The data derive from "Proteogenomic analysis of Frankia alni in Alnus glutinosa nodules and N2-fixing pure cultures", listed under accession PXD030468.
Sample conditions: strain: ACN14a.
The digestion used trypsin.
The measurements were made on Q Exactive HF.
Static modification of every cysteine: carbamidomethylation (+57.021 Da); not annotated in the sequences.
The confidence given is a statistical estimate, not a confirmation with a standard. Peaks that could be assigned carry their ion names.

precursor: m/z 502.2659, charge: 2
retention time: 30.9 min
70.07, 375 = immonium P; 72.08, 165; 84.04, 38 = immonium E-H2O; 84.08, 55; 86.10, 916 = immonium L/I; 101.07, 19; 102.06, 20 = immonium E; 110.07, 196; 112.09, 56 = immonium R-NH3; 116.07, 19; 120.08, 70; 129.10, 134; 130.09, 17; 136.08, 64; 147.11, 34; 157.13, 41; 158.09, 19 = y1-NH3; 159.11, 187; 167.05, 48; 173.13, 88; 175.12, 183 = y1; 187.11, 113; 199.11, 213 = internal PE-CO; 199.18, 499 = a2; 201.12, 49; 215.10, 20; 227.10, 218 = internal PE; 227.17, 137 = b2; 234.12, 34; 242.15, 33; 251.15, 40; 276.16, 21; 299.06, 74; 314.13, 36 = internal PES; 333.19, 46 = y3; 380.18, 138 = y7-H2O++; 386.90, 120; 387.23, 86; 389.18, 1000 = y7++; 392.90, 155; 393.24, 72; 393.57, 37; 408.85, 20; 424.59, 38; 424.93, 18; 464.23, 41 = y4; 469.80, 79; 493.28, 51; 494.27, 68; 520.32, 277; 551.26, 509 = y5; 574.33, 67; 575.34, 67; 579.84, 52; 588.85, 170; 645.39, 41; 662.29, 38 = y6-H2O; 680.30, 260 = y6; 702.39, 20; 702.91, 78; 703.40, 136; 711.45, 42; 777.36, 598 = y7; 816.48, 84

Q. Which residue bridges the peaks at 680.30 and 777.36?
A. The residue mass of proline (P) is 97.05, which matches the gap of 97.06.

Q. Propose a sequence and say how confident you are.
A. ILPESMTGR
ID confidence: almost certain, 99%

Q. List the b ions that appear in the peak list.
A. b2.

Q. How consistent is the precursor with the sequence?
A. Error in ppm: +0.4 (calculated m/z 502.2657).